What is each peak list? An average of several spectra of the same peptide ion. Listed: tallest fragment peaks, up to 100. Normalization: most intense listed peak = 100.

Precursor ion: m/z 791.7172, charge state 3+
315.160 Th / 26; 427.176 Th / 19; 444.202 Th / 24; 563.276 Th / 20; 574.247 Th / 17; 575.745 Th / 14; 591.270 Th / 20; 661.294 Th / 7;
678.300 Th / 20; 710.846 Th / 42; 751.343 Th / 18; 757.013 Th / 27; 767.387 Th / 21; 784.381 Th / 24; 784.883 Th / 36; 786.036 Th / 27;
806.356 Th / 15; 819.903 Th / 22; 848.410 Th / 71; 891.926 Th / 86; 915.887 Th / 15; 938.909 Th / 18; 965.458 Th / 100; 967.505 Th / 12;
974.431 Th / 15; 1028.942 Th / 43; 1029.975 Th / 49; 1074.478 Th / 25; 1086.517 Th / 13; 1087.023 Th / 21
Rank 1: SNLEFSGAFPGQVFDSLHQHR
Confidence: fairly high
Runners-up: -
PTMs: none; Elemental formula: C106H153N31O32; Theoretical neutral mass: 2372.1298 Da; Explained intensity: 75%
Peak identities:
ion	m/z
b3	315.160
b4-NH3	427.176
b4	444.202
a5	563.276
b5-NH3	574.247
b5	591.270
b6	678.300
y12 2+	710.846
y13 2+	784.381
y13 2+ isotope	784.883
prec-NH3 3+	786.036
b8	806.356
y14 2+	819.903
y15 2+	848.410
y16 2+	891.926
y17 2+	965.458
y18 2+	1029.975
y19 2+	1086.517
y19 2+ isotope	1087.023

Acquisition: Material from Zea mays was analysed. For these spectra the fragmentation method was CID.